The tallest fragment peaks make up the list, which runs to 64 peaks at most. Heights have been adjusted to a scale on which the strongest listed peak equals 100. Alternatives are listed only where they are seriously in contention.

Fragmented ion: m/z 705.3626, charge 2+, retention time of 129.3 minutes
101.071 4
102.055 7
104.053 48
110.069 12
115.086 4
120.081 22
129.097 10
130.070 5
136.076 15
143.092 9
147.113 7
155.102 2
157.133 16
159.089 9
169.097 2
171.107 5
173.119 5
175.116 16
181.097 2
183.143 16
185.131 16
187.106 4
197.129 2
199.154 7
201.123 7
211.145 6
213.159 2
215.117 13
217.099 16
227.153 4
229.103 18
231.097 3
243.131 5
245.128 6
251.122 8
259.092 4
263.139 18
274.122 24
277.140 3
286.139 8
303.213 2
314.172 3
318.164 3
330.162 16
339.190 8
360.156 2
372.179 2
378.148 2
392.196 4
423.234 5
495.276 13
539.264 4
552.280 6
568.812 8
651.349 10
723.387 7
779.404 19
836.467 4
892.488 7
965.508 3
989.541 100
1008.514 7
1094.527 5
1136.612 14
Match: AAMFPIQVEFTR
Reliability: 99%
Molecular formula: C65H100N16O17S
Precursor error: -4.7 ppm
Share of listed intensity explained: 50%
Bond coverage: 8 of 11
Observed mass: 1408.711 Da
Order not fixed by the main ion series: A1-M3, F10-T11
Peak identities:
y8: 989.541
Imm-M: 104.053
b3: 274.122
Imm-F: 120.081
y6: 779.404
y1: 175.116
y9: 1136.612
y8(2+): 495.276
y5: 651.349
y9(2+): 568.812
y7: 892.488
Imm-E: 102.055
int(PI): 211.145
int(FP): 245.128
y4: 552.280
y3: 423.234
a2: 115.086
Imm-Q: 101.071

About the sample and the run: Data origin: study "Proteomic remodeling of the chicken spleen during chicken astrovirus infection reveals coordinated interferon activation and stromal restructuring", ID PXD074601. Organism: Gallus gallus. The sample: strain: specific-pathogen-free White Leghorn; material: spleen; time: 4 days post-infection. Protein cleavage by trypsin. Instrument = Q Exactive.